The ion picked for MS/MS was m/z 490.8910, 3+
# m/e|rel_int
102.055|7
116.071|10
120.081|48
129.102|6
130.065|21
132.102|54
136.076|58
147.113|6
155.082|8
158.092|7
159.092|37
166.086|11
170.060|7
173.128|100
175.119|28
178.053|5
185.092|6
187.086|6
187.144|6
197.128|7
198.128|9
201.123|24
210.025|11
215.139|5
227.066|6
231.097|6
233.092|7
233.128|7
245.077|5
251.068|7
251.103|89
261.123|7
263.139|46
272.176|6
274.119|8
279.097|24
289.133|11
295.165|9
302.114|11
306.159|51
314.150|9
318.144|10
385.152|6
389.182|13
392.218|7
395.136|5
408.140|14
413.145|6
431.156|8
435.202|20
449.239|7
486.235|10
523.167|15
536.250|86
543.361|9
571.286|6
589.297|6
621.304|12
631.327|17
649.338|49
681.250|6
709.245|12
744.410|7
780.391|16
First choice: DYEDWLLTEMR, 99%
PTMs: none
Chemical formula: C65H95N15O22S
Theoretical neutral mass: 1469.6497 Da
Mass error: +1.0 ppm
Bonds covered: 9 of 10
From protein: Alpha-actinin (PLOB_00047588, A0ABN8PTB9)
Protein positions: 374-384
Taxon: Porites lobata
Annotation: imm(E) (102.055), imm(Y) (136.076), y1-NH3 (158.092), imm(W) (159.092), y1 (175.119), internal LT-CO (187.144), internal LT-H2O (197.128), internal LT (215.139), internal ED-H2O (227.066), internal TE (231.097), internal ED (245.077), a2 (251.103), internal DW-CO (274.119), b2 (279.097), y2-NH3 (289.133), internal DW (302.114), y2 (306.159), b3 (408.140), internal EDW-H2O (413.145), internal EDW (431.156), y3 (435.202), b4 (523.167), y4 (536.250), y5-H2O (631.327), y5 (649.338), a5 (681.250), b5 (709.245), y6-H2O (744.410)

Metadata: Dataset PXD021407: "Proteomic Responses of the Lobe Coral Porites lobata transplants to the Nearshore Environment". The origin of the sample is Porites lobata. The sample: material: coral fragment; extract: host S9 post-mitochondrial protein fraction, tryptic digest. For digestion, trypsin was used. These are HCD spectra acquired on Q Exactive.